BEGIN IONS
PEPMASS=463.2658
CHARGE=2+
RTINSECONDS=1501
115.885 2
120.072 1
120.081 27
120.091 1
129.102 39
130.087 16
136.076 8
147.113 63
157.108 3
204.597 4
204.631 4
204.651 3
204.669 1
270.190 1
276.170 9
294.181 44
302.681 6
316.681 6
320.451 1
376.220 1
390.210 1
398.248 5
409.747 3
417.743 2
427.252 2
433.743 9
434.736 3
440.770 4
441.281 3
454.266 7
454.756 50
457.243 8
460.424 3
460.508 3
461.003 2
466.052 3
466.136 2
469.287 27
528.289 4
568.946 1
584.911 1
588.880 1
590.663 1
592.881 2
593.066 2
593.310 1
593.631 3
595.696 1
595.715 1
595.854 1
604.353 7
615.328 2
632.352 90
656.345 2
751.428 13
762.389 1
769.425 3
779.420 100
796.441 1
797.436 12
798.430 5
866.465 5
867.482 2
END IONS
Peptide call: RLQAYFK
Estimated confidence: confident
Other contenders: none
PTMs: none
Error: -1.2 ppm
Measured neutral mass: 924.517 Da
Residues the ladder does not order: none
Fragment matches:
ion	m/z
b6	779.42
b5	632.35
y1	147.11
precursor-NH3 2+	454.76
y2	294.18
y1-H2O	129.10
imm(F)	120.08
b4	469.29
y1-NH3	130.09
a6	751.43
y2-H2O	276.17
imm(Y)	136.08
y3	457.24
precursor-H2O 2+	454.27
a5	604.35
b5 2+	316.68
b3	398.25
y4	528.29
y6	769.43
y5	656.35
b5-NH3	615.33
b2	270.19
b6-NH3	762.39
b6 2+	390.21

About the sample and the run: Sample details: run type: standard. Dissociation method: HCD. Sample: chemically synthesised peptides.